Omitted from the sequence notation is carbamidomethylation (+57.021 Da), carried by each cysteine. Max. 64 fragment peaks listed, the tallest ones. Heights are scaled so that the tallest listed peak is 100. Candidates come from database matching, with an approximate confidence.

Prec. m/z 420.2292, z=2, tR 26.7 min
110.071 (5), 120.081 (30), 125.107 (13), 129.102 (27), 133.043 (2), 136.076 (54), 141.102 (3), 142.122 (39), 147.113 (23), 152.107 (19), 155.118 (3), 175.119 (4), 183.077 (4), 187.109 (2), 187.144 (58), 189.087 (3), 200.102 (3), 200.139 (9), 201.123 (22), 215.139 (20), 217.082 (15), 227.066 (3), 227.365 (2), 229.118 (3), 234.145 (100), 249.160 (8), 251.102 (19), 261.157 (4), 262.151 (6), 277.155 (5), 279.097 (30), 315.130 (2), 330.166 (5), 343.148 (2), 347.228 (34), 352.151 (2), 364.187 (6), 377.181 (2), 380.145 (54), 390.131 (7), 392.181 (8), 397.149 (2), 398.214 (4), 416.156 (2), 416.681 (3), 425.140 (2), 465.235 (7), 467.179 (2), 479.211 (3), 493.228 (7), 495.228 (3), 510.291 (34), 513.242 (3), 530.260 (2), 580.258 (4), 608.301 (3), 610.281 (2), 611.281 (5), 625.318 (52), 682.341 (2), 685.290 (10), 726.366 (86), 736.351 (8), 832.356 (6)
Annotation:
y1-H2O	129.102
imm(Y)	136.076
y1	147.113
a2	187.144
internal TD-CO	189.087
internal IS	201.123
b2	215.139
internal TD	217.082
y2	234.145
internal YI-CO	249.160
internal DY-CO	251.102
internal YI	277.155
internal DY	279.097
b3	330.166
y3	347.228
internal YIS	364.187
internal TDY	380.145
internal DYI	392.181
a4	465.235
internal DYIS	479.211
b4	493.228
y4	510.291
y5	625.318
y6	726.366
Peptide: LTDYISK (almost certain)
Modifications: none
Precursor mass error: +0.3 ppm
Explained intensity: 74%
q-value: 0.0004
Protein match: PRA1 family protein 3 (ARL6IP5, O75915)
Protein positions: 179-185
Precursor neutral mass: 838.444 Da
Order taken from the database: none
Another precursor seems to contribute: AQDLFGDDHNK [z=3] - b2 200.102, y2 261.157, b3 315.130, y3 398.214, y4 513.242, y6 685.290, y7 832.356

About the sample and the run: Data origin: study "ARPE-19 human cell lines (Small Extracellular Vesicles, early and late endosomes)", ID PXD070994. Origin (species): Homo sapiens. Sample conditions: strain: ARPE-19; material: late endosomes; genotype: wild type. Enzyme used for proteolysis: trypsin. Note that the instrument was Q Exactive HF.